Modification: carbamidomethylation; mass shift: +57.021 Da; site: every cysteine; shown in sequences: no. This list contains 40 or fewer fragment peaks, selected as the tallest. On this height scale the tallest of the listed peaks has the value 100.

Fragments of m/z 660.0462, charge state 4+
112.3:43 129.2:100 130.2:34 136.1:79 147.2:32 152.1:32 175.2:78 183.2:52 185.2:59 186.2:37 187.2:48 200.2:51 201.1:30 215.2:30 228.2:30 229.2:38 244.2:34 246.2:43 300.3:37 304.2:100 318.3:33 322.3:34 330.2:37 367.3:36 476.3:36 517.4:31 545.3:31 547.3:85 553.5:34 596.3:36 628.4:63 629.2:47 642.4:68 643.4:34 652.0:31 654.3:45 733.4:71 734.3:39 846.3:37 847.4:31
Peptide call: QVIDASHAEGKW(kyn)TGM(ox)CGELAGDER
Estimated confidence: very low
Fragment ions: 175.2 y1, 200.2 a2, 228.2 b2, 304.2 y2, 476.3 y4, 547.3 y5, 846.3 y8

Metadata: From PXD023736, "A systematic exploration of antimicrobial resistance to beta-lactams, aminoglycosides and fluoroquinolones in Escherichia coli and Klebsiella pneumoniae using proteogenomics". Sampled organism(s): Escherichia coli. Experimental condition: material: cell pellet; medium: Mueller-Hinton II broth; time: overnight culture. Digestion of the proteins employed trypsin. Fragment spectra were generated by HCD and measured on Orbitrap Fusion Lumos. Fragment masses are of low resolution, good to about 0.5 m/z.